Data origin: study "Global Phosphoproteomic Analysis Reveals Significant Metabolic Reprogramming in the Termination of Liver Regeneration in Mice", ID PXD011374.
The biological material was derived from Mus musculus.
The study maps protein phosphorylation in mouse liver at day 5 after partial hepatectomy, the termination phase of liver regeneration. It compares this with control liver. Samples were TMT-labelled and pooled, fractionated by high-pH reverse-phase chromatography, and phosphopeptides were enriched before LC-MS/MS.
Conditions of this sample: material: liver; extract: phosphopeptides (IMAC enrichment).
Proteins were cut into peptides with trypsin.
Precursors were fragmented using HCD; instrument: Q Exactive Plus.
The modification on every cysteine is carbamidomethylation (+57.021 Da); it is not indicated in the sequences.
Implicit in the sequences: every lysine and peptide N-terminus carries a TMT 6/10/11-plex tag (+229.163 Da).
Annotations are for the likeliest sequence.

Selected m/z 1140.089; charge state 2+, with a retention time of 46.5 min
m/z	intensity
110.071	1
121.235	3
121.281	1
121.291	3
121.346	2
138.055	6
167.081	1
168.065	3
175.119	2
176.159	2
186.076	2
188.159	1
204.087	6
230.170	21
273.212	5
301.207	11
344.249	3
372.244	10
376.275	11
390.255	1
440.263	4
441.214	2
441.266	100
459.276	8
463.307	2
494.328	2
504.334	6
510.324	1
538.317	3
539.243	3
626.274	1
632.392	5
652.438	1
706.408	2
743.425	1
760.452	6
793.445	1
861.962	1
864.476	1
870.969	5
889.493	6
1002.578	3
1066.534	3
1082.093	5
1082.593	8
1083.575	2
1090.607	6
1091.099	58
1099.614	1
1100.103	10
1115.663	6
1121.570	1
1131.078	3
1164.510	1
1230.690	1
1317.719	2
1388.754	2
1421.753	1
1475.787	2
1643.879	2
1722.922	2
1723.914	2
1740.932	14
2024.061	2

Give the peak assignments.
376.275 y1+ +K, 504.334 y2+ +Q, 632.392 y3+ +Q, 760.452 y4+ +Q, 889.493 y5+ +E, 1002.578 y6+ +I, 1115.663 y7+ +L, 1230.690 y8+ +D, 1317.719 y9+ +S, 1388.754 y10+ +A, 1475.787 y11+ +S, 1643.879 y13+ +PA, 1740.932 y14+ +P, 870.969 y14++, 301.207 b1+ +A, 372.244 b2+ +A, 539.243 b3+ +S(+79.97), 1164.510 b10+, 743.425 y4-NH3+, 1722.922 y14-H2O+, 1723.914 y14-NH3+, 861.962 y14-H2O++, 441.266 b3-H3PO4+, 538.317 b4-H3PO4+, 706.408 b6-H3PO4+, 793.445 b7-H3PO4+, 864.476 b8-H3PO4+, 1066.534 b10-H3PO4+, 1421.753 b13-H3PO4+, 273.212 a1+, 344.249 a2+, 1091.099 parent-H3PO4++, 1131.078 parent-H2O++, 230.170 cleaved tag

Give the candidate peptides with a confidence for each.
1) AAS(+79.97)PPASASDLIEQQQK - 99%

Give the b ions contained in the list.
b1, b2, b3 and b10.

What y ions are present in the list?
y1, y2, y3, y4, y5, y6, y7, y8, y9, y10, y11, y13 and y14.

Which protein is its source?
Striatin-interacting protein 1 (Strip1, Q8C079), residues 333 to 349.

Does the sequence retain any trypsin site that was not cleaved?
None present.